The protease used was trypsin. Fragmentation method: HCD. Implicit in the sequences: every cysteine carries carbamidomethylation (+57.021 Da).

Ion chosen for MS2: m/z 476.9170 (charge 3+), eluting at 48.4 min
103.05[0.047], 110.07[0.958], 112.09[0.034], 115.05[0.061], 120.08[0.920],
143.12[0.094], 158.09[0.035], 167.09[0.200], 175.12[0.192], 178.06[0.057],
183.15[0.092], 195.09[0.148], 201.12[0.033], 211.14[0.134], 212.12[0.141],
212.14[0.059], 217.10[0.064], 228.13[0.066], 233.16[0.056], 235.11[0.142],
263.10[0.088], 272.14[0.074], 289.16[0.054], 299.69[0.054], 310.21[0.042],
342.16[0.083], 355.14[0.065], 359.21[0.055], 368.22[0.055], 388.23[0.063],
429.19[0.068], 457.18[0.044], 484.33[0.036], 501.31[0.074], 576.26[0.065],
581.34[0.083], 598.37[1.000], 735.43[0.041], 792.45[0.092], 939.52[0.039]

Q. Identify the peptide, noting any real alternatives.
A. GGLFDFGHPLVNR
Probability correct: 99%

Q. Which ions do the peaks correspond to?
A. 598.37 y5, 110.07 imm(H), 120.08 imm(F), 167.09 int(GH-28), 175.12 y1, 195.09 int(GH), 235.11 int(FD-28), 211.14 int(PL), 183.15 int(PL-28), 792.45 y7, 263.10 int(FD), 581.34 y5-17, 342.16 int(FGH), 272.14 y2-17, 501.31 y4, 228.13 b3, 388.23 y3, 115.05 b2, 368.22 y6^2, 289.16 y2, 299.69 y5^2, 457.18 int(DFGH), 310.21 int(PLV), 735.43 y6, 939.52 y8, 158.09 y1-17, 112.09 imm(R-17)

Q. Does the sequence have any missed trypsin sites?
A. No missed cleavages.